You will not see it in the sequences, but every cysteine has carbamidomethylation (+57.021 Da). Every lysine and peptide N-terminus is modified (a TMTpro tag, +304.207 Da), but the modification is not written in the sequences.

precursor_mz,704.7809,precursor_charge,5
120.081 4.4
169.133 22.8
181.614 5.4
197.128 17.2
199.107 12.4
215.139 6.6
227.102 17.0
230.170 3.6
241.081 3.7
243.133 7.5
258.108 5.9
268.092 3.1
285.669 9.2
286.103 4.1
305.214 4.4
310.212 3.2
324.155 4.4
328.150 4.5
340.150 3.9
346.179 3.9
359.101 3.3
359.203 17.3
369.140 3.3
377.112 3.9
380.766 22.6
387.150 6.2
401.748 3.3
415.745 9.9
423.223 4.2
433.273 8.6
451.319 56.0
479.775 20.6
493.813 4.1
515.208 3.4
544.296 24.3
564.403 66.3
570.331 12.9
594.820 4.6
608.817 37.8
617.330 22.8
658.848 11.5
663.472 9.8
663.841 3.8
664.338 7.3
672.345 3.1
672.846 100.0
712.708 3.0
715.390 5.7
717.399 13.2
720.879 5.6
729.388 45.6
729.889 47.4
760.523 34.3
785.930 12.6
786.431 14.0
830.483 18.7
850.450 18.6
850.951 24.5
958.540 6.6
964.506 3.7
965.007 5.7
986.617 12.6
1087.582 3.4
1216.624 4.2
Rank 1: QHFIQEEQILEIDCTMLTPEPVLK (confidence 99%)
Modified residues: only the fixed ones
Calculated monoisotopic mass: 3518.8650 Da
Matched intensity: 91%
Interpreted peaks:
| m/z | ion |
|---|---|
| 672.846 | b8²⁺ |
| 564.403 | y2 |
| 451.319 | y1 |
| 729.889 | b9²⁺ iso1 |
| 729.388 | b9²⁺ |
| 608.817 | b7²⁺ |
| 760.523 | y4 |
| 850.951 | b11²⁺ iso1 |
| 544.296 | b6²⁺ |
| 169.133 | int PV-CO |
| 380.766 | y4²⁺ |
| 479.775 | b5²⁺ |
| 830.483 | b4 |
| 850.450 | b11²⁺ |
| 359.203 | b3²⁺ |
| 197.128 | int PV |
| 227.102 | int PE |
| 786.431 | b10²⁺ iso1 |
| 717.399 | b3 |
| 570.331 | b2 |
| 986.617 | y6 |
| 785.930 | b10²⁺ |
| 199.107 | int TP |
| 415.745 | b4²⁺ |
| 663.472 | y3 |
| 285.669 | b2²⁺ |
| 433.273 | b1 |
| 243.133 | int LE |
| 664.338 | b8-NH3²⁺ |
| 215.139 | int LT |
| 958.540 | b5 |
| 387.150 | int QEE |
| 258.108 | int QE |
| 965.007 | b13²⁺ iso1 |
| 720.879 | b9-NH3²⁺ |
| 328.150 | int TPE |
| 324.155 | int PEP |
| 305.214 | whole tag |
| 120.081 | F immonium |
| 1216.624 | b7 |
| 423.223 | int PEPV |
| 493.813 | y6²⁺ |
| 377.112 | int DCT |
| 346.179 | int TML |
| 663.841 | b8-H2O²⁺ |
| 964.506 | b13²⁺ |
| 515.208 | int QEEQ |
| 1087.582 | b6 |
| 359.101 | int DCT-H2O |
| 369.140 | int QEE-H2O |
| 310.212 | int PVL |

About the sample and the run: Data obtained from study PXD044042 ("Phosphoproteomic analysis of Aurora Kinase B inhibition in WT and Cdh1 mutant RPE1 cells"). In terms of species, the sample is from Homo sapiens. Sample conditions: strain: RPE1; material: cells; tmt mix: wild type and Cdh1 mutant, barasertib and untreated. The peptides come from proteins digested with trypsin. The measurements used Orbitrap Eclipse as the mass spectrometer and HCD for fragmentation.